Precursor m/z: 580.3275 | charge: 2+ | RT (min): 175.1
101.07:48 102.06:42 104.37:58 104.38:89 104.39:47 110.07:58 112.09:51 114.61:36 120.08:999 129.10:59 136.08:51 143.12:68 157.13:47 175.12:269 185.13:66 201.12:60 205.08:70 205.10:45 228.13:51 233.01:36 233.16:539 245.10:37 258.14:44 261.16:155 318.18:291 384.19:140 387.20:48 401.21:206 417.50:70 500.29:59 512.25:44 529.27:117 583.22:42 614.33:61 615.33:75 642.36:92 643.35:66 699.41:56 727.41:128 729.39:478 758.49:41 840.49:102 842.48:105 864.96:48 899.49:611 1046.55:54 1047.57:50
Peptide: LFGLSIQPER
Assignment confidence: 99%
Modifications: none | Chemical formula: C53H86N14O15 | Mass error: +0.6 ppm | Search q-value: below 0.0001 | Order not fixed by the main ion series: P8-E9
Marked peaks:
101.07: imm Q
102.06: imm E
112.09: imm R-NH3
120.08: imm F
175.12: y1+
201.12: internal LS
205.10: internal FG
233.16: a2+
258.14: internal GLS
261.16: b2+
318.18: b3+
384.19: y3-NH3+
401.21: y3+
500.29: b5-H2O+
512.25: y4-NH3+
529.27: y4+
642.36: y5+
729.39: y6+
842.48: y7+
899.49: y8+
1046.55: y9+

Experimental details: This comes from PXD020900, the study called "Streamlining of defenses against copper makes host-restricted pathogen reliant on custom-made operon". Species: Bordetella bronchiseptica. Conditions of this sample: material: cells; medium: Stainer-Scholte medium. Digestion enzyme: trypsin. Spectrometer: Q Exactive.